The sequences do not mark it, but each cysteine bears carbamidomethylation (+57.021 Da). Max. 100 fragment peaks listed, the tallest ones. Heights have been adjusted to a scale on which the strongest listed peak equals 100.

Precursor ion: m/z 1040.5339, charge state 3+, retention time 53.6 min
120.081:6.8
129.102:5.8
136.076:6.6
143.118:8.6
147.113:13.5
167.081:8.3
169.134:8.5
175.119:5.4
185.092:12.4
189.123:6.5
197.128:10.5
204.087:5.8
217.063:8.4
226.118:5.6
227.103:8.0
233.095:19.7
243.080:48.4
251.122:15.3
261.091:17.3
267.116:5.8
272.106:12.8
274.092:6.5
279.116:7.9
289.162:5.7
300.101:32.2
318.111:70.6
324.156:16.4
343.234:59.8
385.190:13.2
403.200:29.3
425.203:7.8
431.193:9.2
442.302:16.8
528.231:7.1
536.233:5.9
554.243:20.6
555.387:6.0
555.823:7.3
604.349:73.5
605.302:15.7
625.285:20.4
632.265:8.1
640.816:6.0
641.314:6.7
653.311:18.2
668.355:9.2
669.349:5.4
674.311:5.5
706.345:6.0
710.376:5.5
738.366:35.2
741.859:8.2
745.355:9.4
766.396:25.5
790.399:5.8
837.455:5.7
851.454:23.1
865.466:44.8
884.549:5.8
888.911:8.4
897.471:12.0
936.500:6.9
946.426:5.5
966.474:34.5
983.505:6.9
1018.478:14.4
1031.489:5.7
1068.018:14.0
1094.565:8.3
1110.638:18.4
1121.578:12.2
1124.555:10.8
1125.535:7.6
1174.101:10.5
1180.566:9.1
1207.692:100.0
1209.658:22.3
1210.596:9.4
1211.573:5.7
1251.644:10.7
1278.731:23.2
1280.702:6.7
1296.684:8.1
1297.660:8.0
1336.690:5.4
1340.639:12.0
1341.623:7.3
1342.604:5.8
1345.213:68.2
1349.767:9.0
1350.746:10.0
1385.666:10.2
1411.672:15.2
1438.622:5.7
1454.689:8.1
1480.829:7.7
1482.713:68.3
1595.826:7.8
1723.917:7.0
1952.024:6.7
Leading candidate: EMGLPPETEAILDKDMAAPPETEVIVPVK
Estimated probability: 99%
Modifications: none; Calculated mass: 3118.5818 Da; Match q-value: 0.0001; Neutral mass: 3118.580 Da
Ion assignments: [(129.102, "y1-H2O"), (147.113, "y1"), (169.134, "int(VP-CO)"), (197.128, "int(VP)"), (227.103, "int(PE)"), (233.095, "a2"), (243.080, "b2-H2O"), (261.091, "b2"), (300.101, "b3-H2O"), (318.111, "b3"), (324.156, "int(PPE)"), (343.234, "y3"), (403.200, "a4"), (425.203, "int(PPET)"), (431.193, "b4"), (442.302, "y4"), (528.231, "int(PETEA)"), (554.243, "int(PPETE)"), (555.387, "y5"), (555.823, "y10(2+)"), (604.349, "y11(2+)"), (625.285, "int(PPETEA)"), (641.314, "int(PETEAI)"), (653.311, "int(PPETEV)"), (669.349, "int(PETEVI)"), (884.549, "y8"), (1110.638, "y10"), (1207.692, "y11"), (1278.731, "y12"), (1296.684, "y24(2+)"), (1336.690, "y25-NH3(2+)"), (1345.213, "y25(2+)"), (1349.767, "y13"), (1595.826, "y15"), (1723.917, "y16"), (1952.024, "y18")]

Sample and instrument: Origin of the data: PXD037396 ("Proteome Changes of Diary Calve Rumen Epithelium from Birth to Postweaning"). This sample is of Bos taurus origin. The sample: strain: Holstein; material: rumen epithelium. The protease used was trypsin. Tandem mass spectra were obtained on Q Exactive HF by means of HCD fragmentation.